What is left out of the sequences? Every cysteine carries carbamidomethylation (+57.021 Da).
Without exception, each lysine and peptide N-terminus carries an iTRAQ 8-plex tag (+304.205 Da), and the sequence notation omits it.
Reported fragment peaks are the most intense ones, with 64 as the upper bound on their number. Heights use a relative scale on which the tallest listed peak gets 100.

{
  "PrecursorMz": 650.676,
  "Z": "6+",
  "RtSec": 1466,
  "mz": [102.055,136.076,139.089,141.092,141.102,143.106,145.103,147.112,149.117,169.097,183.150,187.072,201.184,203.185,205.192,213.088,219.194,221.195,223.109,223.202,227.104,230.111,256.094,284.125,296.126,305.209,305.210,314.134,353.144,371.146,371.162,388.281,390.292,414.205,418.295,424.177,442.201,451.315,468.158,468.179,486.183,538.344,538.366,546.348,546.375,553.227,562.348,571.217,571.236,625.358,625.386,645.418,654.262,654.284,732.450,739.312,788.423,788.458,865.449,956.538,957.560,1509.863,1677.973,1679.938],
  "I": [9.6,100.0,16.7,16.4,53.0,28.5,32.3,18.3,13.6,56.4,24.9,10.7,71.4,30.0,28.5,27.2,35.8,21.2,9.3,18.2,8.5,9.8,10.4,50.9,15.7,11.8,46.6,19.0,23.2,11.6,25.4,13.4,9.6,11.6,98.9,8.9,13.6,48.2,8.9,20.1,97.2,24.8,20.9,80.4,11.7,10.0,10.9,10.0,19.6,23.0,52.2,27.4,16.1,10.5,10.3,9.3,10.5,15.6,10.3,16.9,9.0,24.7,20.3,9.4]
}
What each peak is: 451.315 [y1] | 538.344 [y2] | 625.386 [y3] | 788.458 [y4] | 956.538 [y6] | 418.295 [b1] | 546.348 [b2] | 645.418 [b3] | 732.450 [b4] | 1509.863 [b8] | 1677.973 [b10] | 390.292 [a1] | 230.111 [internal TGA] | 314.134 [internal PDT] | 486.183 [internal PADSD] | 571.236 [internal PDTGAE] | 102.055 [E immonium] | 136.076 [Y immonium] | 305.210 [tag ion]
Top hit: IQVSSEKEPAPDTGAEPIPADSDPAYSSK
Assignment confidence: 90%
Competing matches: none
Modifications: only the fixed ones; Chemical formula: C149[13C]21H272N41[15N]3O59; Monoisotopic mass: 3898.0252 Da; Intensity explained: 45%; Backbone bonds with an ion: 11 of 28; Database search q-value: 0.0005; Species: Felis catus; Precursor neutral mass: 3898.012 Da

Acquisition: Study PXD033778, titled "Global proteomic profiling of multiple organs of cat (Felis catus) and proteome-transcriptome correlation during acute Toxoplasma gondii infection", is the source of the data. The specimen is from Felis catus. Proteins were digested with trypsin. Measurements were performed with TripleTOF 5600 as the instrument.